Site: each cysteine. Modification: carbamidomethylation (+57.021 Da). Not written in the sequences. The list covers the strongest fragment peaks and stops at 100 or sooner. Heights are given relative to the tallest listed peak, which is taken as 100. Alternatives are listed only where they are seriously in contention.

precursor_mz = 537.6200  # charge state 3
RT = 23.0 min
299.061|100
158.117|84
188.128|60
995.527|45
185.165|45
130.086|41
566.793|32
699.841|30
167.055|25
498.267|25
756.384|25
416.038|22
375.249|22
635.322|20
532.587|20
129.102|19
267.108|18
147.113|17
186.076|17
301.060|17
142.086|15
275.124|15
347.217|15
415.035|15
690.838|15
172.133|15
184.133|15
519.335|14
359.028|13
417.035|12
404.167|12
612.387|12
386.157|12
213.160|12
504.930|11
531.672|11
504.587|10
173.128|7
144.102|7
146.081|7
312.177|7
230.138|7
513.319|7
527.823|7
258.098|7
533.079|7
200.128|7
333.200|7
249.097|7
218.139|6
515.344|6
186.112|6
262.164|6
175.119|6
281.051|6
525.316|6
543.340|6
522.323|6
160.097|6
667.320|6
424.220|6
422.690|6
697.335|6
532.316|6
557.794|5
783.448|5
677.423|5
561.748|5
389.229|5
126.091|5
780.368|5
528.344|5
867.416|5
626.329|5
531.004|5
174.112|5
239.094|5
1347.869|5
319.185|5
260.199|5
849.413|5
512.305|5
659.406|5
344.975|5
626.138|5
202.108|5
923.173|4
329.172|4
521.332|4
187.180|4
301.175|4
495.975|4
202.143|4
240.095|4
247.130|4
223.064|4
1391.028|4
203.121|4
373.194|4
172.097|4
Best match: VIQ(deam)HHPDRHETLK
P(correct): 60%
Runners-up: VIQHHPDRHETLK at M+1 25%
Deamidation and a 13C precursor both add about 1 Da.
Fragment annotation (top candidate): 147.113 is y1+ | 260.199 is y2+ | 783.448 is y6+ | 995.527 is y8+ | 498.267 is y8++ | 566.793 is y9++ | 635.322 is y10++ | 699.841 is y11++ | 756.384 is y12++ | 213.160 is b2+ | 129.102 is y1-H2O+ | 130.086 is y1-NH3+ | 557.794 is y9-H2O++ | 626.329 is y10-H2O++ | 690.838 is y11-H2O++ | 667.320 is b11-H2O++ | 185.165 is a2+ | 404.167 is int Q(deam)HH

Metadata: Sample species: Homo sapiens. Experimental condition: run type: fraction series; strain: HEK293; material: cells; dose: 250 µg peptide; fraction: 06. The digest was prepared with trypsin. Fragmentation technique: HCD.